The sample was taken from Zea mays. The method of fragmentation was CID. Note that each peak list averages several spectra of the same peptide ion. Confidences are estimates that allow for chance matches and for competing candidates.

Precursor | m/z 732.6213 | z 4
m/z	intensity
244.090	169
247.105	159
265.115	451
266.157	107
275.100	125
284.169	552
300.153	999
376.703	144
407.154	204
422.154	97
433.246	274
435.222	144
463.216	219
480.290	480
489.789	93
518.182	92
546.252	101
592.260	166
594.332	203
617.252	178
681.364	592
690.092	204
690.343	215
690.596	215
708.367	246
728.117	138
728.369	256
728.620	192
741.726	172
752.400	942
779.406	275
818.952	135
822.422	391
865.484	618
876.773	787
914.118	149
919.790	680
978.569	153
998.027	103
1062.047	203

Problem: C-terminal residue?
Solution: It is lysine (K).

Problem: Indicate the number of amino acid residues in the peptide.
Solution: Residues: 26.

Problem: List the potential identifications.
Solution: GLEYENVEEDLTNKSDLLLASNPVHK
How sure: very high
Competing matches: nothing close

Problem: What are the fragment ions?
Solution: 244.090 -> int EN; 266.157 -> y2-H2O; 284.169 -> y2; 300.153 -> b3; 376.703 -> y7²⁺; 407.154 -> int YEN; 422.154 -> int EYE; 433.246 -> y8²⁺; 435.222 -> a4; 463.216 -> b4; 480.290 -> y4; 489.789 -> y9²⁺; 592.260 -> b5; 594.332 -> y5; 681.364 -> y6; 690.092 -> y24⁴⁺; 690.343 -> y24⁴⁺ 13C; 690.596 -> y24⁴⁺ 13C2; 708.367 -> y19³⁺; 728.117 -> p-H2O⁴⁺; 728.369 -> p-NH3⁴⁺; 728.620 -> p-NH3⁴⁺ 13C; 752.400 -> y7; 779.406 -> y21³⁺; 818.952 -> y15²⁺; 822.422 -> y22³⁺; 865.484 -> y8; 876.773 -> y23³⁺; 919.790 -> y24³⁺; 978.569 -> y9; 1062.047 -> y19²⁺